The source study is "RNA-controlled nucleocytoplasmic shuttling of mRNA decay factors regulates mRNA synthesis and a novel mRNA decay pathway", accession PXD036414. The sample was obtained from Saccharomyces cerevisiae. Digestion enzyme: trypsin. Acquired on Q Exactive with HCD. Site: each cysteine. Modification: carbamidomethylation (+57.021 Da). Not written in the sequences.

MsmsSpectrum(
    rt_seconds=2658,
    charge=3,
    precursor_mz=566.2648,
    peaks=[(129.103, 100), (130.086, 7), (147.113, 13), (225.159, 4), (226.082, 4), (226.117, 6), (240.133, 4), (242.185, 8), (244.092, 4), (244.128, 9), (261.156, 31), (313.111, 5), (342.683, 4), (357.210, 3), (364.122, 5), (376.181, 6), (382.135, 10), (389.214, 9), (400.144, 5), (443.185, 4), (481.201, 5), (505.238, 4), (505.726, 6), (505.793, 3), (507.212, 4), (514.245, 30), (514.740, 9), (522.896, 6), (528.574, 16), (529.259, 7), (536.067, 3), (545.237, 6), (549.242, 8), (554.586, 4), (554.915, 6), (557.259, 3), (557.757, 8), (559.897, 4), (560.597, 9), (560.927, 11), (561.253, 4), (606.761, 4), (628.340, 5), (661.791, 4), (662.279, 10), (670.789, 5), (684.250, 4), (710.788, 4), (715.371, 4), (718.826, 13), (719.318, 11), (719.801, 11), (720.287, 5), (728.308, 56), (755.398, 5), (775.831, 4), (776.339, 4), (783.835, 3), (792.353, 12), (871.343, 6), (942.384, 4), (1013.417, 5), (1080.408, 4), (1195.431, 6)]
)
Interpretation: LKDQQAAAGNSSQDNK with a sodium ion in place of a proton (+21.982 Da) (unlocalised), strong
Source protein: Deadenylation-dependent mRNA-decapping factor PAT1 (PAT1, P25644)
Protein positions: 371-386
Protein's organism: Saccharomyces cerevisiae
Observed mass: 1695.773 Da
Peak labels: 129.10 y1-H2O, 130.09 y1-NH3, 147.11 y1, 225.16 b2-NH3, 242.19 b2, 244.13 y2-NH3, 261.16 y2, 342.68 b6 2+, 357.21 b3, 443.19 int. DQQA, 507.21 y10 2+, 560.60 p-NH3 3+, 560.93 p-NH3 3+ M+1, 606.76 y12 2+, 661.79 y13-H2O 2+, 662.28 y13-NH3 2+, 670.79 y13 2+, 718.83 b14 2+, 719.80 y14-NH3 2+, 728.31 y14 2+, 755.40 b7, 775.83 b15 2+, 776.34 b15 2+ M+1, 783.84 y15-NH3 2+, 792.35 y15 2+, 871.34 y8, 942.38 y9, 1013.42 y10